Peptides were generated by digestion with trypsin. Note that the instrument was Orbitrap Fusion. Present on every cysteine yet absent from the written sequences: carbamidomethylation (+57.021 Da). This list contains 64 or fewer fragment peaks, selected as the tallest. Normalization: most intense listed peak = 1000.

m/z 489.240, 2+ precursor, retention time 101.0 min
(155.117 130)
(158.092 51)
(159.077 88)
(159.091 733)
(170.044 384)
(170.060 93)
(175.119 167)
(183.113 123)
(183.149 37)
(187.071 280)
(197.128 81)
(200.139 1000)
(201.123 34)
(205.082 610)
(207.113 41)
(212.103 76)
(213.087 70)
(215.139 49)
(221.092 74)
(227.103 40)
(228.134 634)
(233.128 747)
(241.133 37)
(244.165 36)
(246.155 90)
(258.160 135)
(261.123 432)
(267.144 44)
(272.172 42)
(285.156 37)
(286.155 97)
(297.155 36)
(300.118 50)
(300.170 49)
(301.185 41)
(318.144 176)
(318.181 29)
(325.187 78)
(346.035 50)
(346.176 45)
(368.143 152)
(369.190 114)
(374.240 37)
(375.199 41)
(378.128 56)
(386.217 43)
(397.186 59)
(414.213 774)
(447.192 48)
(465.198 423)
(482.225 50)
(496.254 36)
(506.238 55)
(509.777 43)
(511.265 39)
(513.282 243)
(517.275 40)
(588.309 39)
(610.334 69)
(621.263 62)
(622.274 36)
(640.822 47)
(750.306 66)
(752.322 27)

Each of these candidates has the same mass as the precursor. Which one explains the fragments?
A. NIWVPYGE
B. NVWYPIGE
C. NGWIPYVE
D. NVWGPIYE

NIWVPYGE, candidate A. Matches (b and y ions) = 7 for A, 1 for B, 0 for C and 0 for D.

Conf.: almost certain
Assigned peaks: 159.091 [immonium W]; 187.071 [y2-18]; 197.128 [VP internal]; 200.139 [a2]; 205.082 [y2]; 221.092 [YG internal]; 228.134 [b2]; 233.128 [PY-28 internal]; 258.160 [WV-28 internal]; 261.123 [PY internal]; 286.155 [WV internal]; 300.170 [IW internal]; 318.144 [PYG internal]; 368.143 [y3]; 386.217 [a3]; 397.186 [b3-17]; 414.213 [b3]; 447.192 [y4-18]; 465.198 [y4]; 496.254 [b4-17]; 513.282 [b4]; 610.334 [b5]